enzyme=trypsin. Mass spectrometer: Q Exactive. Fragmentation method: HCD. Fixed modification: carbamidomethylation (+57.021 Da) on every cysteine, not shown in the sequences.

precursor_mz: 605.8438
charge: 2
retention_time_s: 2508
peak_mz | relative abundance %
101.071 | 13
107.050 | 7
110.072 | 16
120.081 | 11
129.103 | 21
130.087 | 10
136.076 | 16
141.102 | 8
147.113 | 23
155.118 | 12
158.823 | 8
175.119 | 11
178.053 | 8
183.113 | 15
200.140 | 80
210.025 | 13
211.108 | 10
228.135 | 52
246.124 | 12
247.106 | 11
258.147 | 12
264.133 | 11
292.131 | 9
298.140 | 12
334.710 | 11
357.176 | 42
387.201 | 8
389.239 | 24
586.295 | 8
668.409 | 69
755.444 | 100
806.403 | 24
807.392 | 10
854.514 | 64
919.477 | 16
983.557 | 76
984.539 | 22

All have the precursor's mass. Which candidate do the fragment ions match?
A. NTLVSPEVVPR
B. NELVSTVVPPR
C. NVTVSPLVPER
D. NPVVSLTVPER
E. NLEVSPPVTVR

Option E.

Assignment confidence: 0.99
Fragment assignments:
y1	175.119
a2	200.140
b2-NH3	211.108
b2	228.135
y6 2+	334.710
b3	357.176
y6	668.409
y7	755.444
y8	854.514
y9	983.557